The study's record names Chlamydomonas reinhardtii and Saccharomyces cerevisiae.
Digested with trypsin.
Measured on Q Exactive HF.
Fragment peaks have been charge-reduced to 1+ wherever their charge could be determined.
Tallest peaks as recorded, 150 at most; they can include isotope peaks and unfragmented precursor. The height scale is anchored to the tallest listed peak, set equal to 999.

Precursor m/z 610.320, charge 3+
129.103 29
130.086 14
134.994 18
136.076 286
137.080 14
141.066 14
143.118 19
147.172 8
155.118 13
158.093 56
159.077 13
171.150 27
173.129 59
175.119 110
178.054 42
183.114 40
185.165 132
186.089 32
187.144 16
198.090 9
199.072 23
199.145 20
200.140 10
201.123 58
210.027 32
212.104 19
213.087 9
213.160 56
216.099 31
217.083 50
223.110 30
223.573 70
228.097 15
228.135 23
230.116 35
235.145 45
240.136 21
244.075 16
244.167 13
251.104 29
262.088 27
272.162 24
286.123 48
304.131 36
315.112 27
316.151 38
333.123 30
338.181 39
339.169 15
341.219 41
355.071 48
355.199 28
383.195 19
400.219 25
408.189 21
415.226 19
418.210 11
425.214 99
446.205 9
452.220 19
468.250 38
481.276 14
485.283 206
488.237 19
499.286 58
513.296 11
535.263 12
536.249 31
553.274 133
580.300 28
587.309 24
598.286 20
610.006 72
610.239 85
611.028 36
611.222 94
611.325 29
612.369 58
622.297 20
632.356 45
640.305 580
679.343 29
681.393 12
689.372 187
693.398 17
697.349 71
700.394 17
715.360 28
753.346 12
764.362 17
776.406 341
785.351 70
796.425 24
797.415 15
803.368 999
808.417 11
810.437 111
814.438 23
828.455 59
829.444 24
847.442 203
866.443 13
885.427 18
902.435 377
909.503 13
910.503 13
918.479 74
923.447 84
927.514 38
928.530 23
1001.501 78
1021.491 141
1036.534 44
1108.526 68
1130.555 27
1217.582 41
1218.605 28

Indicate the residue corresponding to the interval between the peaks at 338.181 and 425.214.
The match is serine (S): gap 87.033, residue mass 87.032.

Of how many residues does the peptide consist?
It contains 16 residues.

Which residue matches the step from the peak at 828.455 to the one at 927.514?
That is a gap of 99.059, so it matches valine (V) (residue mass 99.068).

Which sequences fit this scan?
IVQTGISEVVYSQSYR - 0.99

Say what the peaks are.
imm. Y 136.076, imm. Y isotope 137.080, internal TG-H2O 141.066, y1-NH3 158.093, internal TG 159.077, internal VV-CO 171.150, internal IS-CO 173.129, y1 175.119, internal IS-H2O 183.114, a2 185.165, internal SE-H2O 199.072, internal VV 199.145, internal VQ-CO 200.140, internal IS 201.123, internal QT-H2O 212.104, b2 213.160, internal SQ 216.099, internal SE 217.083, internal YS-CO 223.110, internal VQ 228.135, internal QT 230.116, internal YS 251.104, internal TGI 272.162, internal SEV 316.151, y2 338.181, b3 341.219, internal QTGI 400.219, y3-NH3 408.189, y3 425.214, b5-H2O 481.276, b5 499.286, y4-H2O 535.263, y4-NH3 536.249, y4 553.274, b6 612.369, y5-H2O 622.297, y5 640.305, b7-H2O 681.393, y6-H2O 785.351, y6 803.368, b8-H2O 810.437, b8 828.455, y7 902.435, b9-H2O 909.503, b9-NH3 910.503, b9 927.514, y8 1001.501, y9 1130.555, y10 1217.582

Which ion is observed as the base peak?
For m/z 803.368, the assignment is y6: the last 6 residues (YSQSYR), charge 1+.